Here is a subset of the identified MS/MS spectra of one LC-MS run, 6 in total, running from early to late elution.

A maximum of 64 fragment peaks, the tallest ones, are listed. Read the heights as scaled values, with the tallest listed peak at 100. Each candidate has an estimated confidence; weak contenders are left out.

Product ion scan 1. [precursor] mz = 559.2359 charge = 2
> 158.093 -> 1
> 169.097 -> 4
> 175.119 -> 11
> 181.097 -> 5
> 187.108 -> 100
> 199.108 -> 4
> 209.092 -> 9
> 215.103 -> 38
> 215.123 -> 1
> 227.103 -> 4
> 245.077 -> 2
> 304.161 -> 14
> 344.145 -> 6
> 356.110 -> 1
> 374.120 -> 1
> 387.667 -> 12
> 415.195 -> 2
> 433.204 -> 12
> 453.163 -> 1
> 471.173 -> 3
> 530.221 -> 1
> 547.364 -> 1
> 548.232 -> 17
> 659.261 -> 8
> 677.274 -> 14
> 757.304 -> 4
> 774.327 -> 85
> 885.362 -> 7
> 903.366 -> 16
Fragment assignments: 175.119 -> y1 | 304.161 -> y2 | 433.204 -> y3 | 548.232 -> y4 | 677.274 -> y5 | 774.327 -> y6 | 387.667 -> y6(2+) | 903.366 -> y7 | 215.103 -> b2 | 344.145 -> b3 | 158.093 -> y1-NH3 | 415.195 -> y3-H2O | 530.221 -> y4-H2O | 659.261 -> y5-H2O | 757.304 -> y6-NH3 | 885.362 -> y7-H2O | 187.108 -> a2 | 199.108 -> internal EP-CO | 209.092 -> internal EP-H2O | 227.103 -> internal EP | 245.077 -> internal ED | 356.110 -> internal EDE-H2O | 374.120 -> internal EDE | 471.173 -> internal EPED
Proposed peptide: DVEPEDEER, almost certain, 99%

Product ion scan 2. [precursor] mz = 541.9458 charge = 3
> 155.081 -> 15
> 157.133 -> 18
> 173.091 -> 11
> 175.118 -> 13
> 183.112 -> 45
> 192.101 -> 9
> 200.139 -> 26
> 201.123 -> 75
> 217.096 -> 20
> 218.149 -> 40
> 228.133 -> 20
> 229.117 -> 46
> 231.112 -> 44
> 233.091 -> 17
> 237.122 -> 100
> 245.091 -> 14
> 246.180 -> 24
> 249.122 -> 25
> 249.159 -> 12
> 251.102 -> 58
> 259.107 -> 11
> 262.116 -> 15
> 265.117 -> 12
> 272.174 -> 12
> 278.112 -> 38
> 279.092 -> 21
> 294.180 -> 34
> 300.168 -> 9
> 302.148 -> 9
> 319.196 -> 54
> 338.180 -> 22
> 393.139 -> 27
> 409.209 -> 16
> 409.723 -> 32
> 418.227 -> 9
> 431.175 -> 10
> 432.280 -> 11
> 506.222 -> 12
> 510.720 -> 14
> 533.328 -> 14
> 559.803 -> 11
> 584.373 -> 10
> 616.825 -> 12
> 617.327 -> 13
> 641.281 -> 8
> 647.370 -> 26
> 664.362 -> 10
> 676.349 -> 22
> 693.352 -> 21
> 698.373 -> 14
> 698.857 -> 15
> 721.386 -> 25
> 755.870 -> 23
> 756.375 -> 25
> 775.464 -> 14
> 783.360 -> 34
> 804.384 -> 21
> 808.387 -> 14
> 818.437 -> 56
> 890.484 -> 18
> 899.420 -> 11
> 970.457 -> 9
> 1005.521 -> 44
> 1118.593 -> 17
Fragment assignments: 218.149 -> y2 | 319.196 -> y3 | 432.280 -> y4 | 533.328 -> y5 | 647.370 -> y6 | 775.464 -> y7 | 890.484 -> y8 | 1005.521 -> y9 | 1118.593 -> y10 | 559.803 -> y10(2+) | 616.825 -> y11(2+) | 755.870 -> y13(2+) | 229.117 -> b2 | 506.222 -> b4 | 200.139 -> y2-H2O | 201.123 -> a2 | 393.139 -> internal DYN | 617.327 -> y11(2+)+i | 756.375 -> y13(2+)+i
Proposed peptide: LDYNIDDKNTITAK, almost certain, 99%

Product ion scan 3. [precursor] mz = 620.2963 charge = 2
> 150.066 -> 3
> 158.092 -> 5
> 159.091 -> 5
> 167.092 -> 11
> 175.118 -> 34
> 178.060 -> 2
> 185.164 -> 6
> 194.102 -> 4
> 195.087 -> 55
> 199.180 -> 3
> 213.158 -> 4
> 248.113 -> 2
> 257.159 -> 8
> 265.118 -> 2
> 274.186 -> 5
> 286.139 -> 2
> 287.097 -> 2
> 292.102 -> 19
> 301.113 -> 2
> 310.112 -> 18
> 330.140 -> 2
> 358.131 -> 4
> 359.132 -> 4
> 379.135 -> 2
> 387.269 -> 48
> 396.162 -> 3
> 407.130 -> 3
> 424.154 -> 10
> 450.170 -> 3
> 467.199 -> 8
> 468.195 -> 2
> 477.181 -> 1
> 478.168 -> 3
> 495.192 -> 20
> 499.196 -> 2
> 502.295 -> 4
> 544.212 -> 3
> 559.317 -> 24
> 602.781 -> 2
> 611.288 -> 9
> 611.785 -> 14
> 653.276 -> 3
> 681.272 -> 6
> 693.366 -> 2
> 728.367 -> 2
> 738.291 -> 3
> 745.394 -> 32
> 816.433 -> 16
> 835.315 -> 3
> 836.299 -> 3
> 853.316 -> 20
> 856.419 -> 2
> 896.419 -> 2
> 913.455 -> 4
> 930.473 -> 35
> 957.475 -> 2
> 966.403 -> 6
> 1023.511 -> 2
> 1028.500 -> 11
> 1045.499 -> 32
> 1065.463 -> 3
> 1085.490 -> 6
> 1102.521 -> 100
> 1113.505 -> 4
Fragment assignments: 175.118 -> y1 | 274.186 -> y2 | 387.269 -> y3 | 502.295 -> y4 | 559.317 -> y5 | 745.394 -> y6 | 816.433 -> y7 | 930.473 -> y8 | 1045.499 -> y9 | 1102.521 -> y10 | 195.087 -> b2 | 310.112 -> b3 | 424.154 -> b4 | 495.192 -> b5 | 681.272 -> b6 | 738.291 -> b7 | 853.316 -> b8 | 966.403 -> b9 | 1065.463 -> b10 | 158.092 -> y1-NH3 | 257.159 -> y2-NH3 | 728.367 -> y6-NH3 | 913.455 -> y8-NH3 | 1085.490 -> y10-NH3 | 292.102 -> b3-H2O | 407.130 -> b4-NH3 | 477.181 -> b5-H2O | 478.168 -> b5-NH3 | 835.315 -> b8-H2O | 167.092 -> a2 | 396.162 -> a4 | 467.199 -> a5 | 653.276 -> a6 | 611.288 -> parent-H2O(2+) | 611.785 -> parent-NH3(2+) | 185.164 -> internal IV-CO | 213.158 -> internal IV | 286.139 -> internal GDI | 287.097 -> internal GDN | 301.113 -> internal DNA | 358.131 -> internal GDNA | 359.132 -> internal WGD | 159.091 -> immonium W
Proposed peptide: HGDNAWGDIVR, almost certain, 99%

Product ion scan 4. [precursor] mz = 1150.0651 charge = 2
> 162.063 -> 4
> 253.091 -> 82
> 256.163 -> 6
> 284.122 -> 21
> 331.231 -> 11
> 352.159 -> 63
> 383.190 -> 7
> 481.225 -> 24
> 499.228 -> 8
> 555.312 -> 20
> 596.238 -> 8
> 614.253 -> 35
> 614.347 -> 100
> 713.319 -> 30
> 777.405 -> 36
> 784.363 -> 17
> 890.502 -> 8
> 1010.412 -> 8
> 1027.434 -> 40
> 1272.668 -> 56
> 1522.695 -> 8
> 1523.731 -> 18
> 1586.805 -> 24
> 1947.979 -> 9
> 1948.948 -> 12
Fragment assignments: 331.231 -> y3 | 614.347 -> y6 | 777.405 -> y7 | 890.502 -> y8 | 1272.668 -> y12 | 1586.805 -> y15 | 1947.979 -> y18 | 253.091 -> b2 | 352.159 -> b3 | 499.228 -> b4 | 614.253 -> b5 | 713.319 -> b6 | 784.363 -> b7 | 1027.434 -> b9 | 1522.695 -> b14 | 481.225 -> b4-H2O | 596.238 -> b5-H2O | 1010.412 -> b9-NH3 | 284.122 -> internal EPG | 383.190 -> internal PGEV
Proposed peptide: DHVFDVANEPGEVIYPGELAK, almost certain, 99%

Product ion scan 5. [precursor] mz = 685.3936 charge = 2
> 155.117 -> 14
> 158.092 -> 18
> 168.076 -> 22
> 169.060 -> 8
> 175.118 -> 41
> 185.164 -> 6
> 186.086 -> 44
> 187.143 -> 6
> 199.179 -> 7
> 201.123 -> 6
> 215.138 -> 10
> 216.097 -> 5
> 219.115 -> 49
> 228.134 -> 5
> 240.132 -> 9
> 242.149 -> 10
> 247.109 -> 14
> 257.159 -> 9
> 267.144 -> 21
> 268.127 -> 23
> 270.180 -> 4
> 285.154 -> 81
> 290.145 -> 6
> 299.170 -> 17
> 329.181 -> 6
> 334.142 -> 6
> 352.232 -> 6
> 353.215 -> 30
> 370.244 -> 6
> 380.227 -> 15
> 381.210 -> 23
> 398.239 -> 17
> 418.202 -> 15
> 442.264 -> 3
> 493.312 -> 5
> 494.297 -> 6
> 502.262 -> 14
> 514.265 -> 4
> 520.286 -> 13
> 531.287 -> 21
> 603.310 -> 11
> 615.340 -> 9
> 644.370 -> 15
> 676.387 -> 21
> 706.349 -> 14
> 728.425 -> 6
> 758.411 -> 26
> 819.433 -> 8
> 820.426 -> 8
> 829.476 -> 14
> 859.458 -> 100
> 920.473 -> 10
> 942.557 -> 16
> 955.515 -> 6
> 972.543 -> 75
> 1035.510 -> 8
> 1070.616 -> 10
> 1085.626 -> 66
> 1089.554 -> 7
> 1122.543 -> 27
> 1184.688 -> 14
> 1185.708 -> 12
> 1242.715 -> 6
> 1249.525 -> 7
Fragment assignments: 175.118 -> y1 | 290.145 -> y2 | 418.202 -> y3 | 531.287 -> y4 | 644.370 -> y5 | 758.411 -> y6 | 859.458 -> y7 | 972.543 -> y8 | 1085.626 -> y9 | 1184.688 -> y10 | 186.086 -> b2 | 285.154 -> b3 | 398.239 -> b4 | 955.515 -> y8-NH3 | 168.076 -> b2-H2O | 169.060 -> b2-NH3 | 267.144 -> b3-H2O | 268.127 -> b3-NH3 | 380.227 -> b4-H2O | 381.210 -> b4-NH3 | 493.312 -> b5-H2O | 494.297 -> b5-NH3 | 158.092 -> a2 | 257.159 -> a3 | 370.244 -> a4 | 676.387 -> parent-H2O(2+) | 187.143 -> internal IT-CO | 215.138 -> internal IT | 216.097 -> internal TN | 228.134 -> internal NI | 242.149 -> internal LQ | 270.180 -> internal GVI | 329.181 -> internal ITN | 442.264 -> internal IITN
Proposed peptide: QGVIITNILQDR, almost certain, 99%

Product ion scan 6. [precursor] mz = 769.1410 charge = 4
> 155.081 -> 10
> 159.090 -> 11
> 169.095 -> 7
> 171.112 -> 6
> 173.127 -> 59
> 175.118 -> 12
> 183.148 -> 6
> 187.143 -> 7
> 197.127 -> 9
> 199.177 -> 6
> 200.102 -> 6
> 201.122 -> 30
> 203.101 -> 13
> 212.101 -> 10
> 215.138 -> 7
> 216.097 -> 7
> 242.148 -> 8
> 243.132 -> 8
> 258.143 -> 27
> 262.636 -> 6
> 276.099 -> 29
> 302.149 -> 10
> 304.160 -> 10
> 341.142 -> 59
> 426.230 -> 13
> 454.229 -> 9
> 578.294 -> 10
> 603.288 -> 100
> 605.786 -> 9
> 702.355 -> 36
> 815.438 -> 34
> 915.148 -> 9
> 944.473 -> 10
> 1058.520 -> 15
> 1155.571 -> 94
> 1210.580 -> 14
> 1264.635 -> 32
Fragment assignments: 175.118 -> y1 | 304.160 -> y2 | 603.288 -> y5 | 302.149 -> y5(2+) | 702.355 -> y6 | 815.438 -> y7 | 944.473 -> y8 | 1058.520 -> y10 | 1155.571 -> y11 | 578.294 -> y11(2+) | 201.122 -> b2 | 258.143 -> b3 | 173.127 -> a2 | 155.081 -> internal PG | 169.095 -> internal PA | 171.112 -> internal GL | 197.127 -> internal VP | 200.102 -> internal AQ | 212.101 -> internal PGG | 215.138 -> internal EI-CO | 216.097 -> internal QS | 242.148 -> internal LQ | 243.132 -> internal EI | 341.142 -> internal PGGE | 454.229 -> internal PGGEI
Proposed peptide: TVGLAADLLQSM[Oxidation]GM[Oxidation]SVAQLPGGEIVPAMER, highly likely, 90%

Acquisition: The sample was digested using trypsin. The instrument was Q Exactive.